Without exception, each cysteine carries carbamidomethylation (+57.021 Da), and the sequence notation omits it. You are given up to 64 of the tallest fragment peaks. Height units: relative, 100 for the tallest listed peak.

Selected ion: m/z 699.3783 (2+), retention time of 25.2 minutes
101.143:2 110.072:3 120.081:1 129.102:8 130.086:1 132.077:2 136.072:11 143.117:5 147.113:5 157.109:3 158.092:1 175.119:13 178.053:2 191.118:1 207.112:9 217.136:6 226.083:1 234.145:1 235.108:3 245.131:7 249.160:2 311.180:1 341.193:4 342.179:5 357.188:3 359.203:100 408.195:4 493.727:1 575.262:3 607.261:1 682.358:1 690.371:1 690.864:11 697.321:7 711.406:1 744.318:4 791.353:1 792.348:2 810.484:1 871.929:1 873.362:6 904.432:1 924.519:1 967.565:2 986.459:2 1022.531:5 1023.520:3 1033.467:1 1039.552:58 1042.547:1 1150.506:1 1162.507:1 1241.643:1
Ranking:
#1 RAEQLLVNDPSR (high)
Error: -0.2 ppm
Share of listed intensity explained: 64%
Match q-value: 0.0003
Neutral mass: 1396.742 Da
Fragment assignments:
- y1, 175.12
- y3, 359.20
- y11, 1241.64
- b3, 357.19
- b6, 711.41
- b7, 810.48
- b8, 924.52
- b9, 1039.55
- y1-H2O, 157.11
- y1-NH3, 158.09
- y3-H2O, 341.19
- y3-NH3, 342.18
- b9-NH3, 1022.53
- p-H2O++, 690.37
- p-NH3++, 690.86

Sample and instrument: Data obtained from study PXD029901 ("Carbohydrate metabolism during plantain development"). Organism of origin: Musa AAB Group. Fruit pulp proteomes of two plantain banana cultivars were followed from bunch emergence to maturity to study starch and sugar synthesis and breakdown. Five plants per cultivar were sampled repeatedly, one fruit per plant, at successive weeks after bunch emergence (6 to 12 weeks analysed by proteomics), combined with metabolite quantification and flux modelling. Lyophilized fruit pulp; phenol extraction with ammonium acetate precipitation; 20 µg protein trypsin digested, C18 spin column cleanup; Ultimate 3000 UPLC with Q Exactive Orbitrap; label-free quantification in Progenesis with Mascot search. Sample details: material: fruit pulp; extract: phenol extraction, ammonium acetate precipitation, tryptic digest. Proteins were proteolysed with trypsin. These spectra were measured on Q Exactive.